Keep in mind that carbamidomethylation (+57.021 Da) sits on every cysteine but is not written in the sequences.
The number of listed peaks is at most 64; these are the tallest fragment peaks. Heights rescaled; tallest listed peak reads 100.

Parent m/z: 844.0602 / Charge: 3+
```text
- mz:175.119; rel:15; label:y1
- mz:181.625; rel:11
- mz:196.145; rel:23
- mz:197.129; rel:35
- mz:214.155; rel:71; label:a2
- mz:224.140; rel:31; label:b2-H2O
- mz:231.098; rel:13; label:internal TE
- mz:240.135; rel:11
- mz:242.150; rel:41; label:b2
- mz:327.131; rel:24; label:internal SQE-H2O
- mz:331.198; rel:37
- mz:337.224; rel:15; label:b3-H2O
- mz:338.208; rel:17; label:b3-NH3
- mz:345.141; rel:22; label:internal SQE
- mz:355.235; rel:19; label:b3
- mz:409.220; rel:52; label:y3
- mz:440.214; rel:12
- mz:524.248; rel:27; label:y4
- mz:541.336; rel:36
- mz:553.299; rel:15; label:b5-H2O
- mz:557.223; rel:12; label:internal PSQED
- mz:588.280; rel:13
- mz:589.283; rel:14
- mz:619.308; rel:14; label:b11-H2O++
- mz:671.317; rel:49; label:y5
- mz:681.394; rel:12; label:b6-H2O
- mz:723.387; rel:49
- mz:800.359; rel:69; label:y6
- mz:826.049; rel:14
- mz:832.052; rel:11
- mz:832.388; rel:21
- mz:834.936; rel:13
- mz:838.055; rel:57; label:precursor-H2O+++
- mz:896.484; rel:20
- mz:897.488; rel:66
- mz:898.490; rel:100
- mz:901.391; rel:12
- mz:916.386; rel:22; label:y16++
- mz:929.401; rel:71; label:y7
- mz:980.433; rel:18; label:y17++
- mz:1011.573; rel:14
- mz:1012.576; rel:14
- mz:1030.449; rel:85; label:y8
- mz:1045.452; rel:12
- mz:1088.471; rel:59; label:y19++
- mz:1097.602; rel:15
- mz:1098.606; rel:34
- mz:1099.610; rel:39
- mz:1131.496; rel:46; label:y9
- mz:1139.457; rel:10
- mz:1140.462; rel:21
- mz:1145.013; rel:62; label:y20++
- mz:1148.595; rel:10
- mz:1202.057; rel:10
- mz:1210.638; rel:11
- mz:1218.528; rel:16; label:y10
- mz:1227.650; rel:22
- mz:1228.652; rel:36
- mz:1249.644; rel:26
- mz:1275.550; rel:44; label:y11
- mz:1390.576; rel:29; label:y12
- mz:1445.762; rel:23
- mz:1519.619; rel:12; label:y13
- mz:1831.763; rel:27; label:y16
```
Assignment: QLISEKPSQEDGSTTEEFDSFR
Certainty: 99%
Also possible: none in contention
Modified residues: none | Calculated mass: 2529.1507 Da | Backbone bonds with an ion: 16 of 21

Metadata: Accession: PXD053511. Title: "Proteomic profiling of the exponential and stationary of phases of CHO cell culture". The sample derives from Cricetulus griseus. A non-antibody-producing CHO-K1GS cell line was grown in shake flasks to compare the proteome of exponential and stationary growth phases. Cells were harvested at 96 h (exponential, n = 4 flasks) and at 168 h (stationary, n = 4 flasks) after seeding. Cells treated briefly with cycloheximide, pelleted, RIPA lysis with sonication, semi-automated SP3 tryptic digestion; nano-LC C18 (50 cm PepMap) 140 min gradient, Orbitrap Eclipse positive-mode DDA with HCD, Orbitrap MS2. Conditions of this sample: strain: CHO-K1GS (non-antibody producing); material: cell pellet; medium: CD FortiCHO with 4 mM L-glutamine; treatment: cycloheximide before harvest; dose: 100 µg/ml for 5 min; time: 96 h (exponential phase). The protease used was trypsin. Mass spectrometer: Orbitrap Eclipse. Fragmentation method: HCD.